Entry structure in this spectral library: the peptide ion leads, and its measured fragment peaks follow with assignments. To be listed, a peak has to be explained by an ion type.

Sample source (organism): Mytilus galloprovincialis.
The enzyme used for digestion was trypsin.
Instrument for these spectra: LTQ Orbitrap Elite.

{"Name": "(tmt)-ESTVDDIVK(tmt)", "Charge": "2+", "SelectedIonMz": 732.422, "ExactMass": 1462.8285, "mz": [230.170, 331.217, 359.213, 376.275, 446.242, 475.345, 519.296, 547.293, 588.427, 703.457, 761.387, 876.409, 989.500, 1088.568], "h": [62, 15, 24, 34, 12, 19, 10, 21, 26, 29, 28, 100, 33, 22], "label": ["intact tag", "a1", "b1", "y1", "b2", "y2", "a3", "b3", "y3", "y4", "b5", "b6", "b7", "b8"]}
Chance of being right: 0.99

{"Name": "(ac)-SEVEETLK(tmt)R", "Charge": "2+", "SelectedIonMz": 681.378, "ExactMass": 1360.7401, "mz": [102.055, 158.092, 175.119, 230.170, 241.082, 259.093, 330.166, 340.151, 358.161, 487.204, 515.350, 572.398, 616.246, 628.434, 645.463, 699.285, 717.292, 729.483, 746.512, 858.522, 875.553, 987.568, 1004.592, 1086.629, 1103.651], "h": [78, 10, 100, 82, 98, 42, 11, 14, 70, 28, 28, 11, 8, 18, 9, 13, 8, 36, 18, 31, 39, 73, 87, 16, 26], "label": ["a1", "y1-NH3", "y1", "intact tag", "b2-H2O", "b2", "a3", "b3-H2O", "b3", "b4", "y2-NH3", "internal-TLK(tmt)", "b5", "y3-NH3", "y3", "b6-H2O", "b6", "y4-NH3", "y4", "y5-NH3", "y5", "y6-NH3", "y6", "y7-NH3", "y7"]}
Chance of being right: 0.99

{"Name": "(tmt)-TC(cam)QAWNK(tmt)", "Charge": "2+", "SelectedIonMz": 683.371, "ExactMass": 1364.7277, "mz": [230.170, 303.224, 331.218, 376.274, 463.258, 473.292, 490.319, 491.248, 591.315, 619.307, 662.348, 676.400, 690.345, 747.437, 848.426, 875.495, 876.423, 1035.522], "h": [100, 10, 20, 14, 8, 5, 18, 15, 24, 42, 23, 28, 38, 15, 13, 6, 20, 26], "label": ["intact tag", "a1", "b1", "y1", "a2", "y2-NH3", "y2", "b2", "a3", "b3", "a4", "y3", "b4", "y4", "a5", "y5", "b5", "y6"]}
Chance of being right: 0.99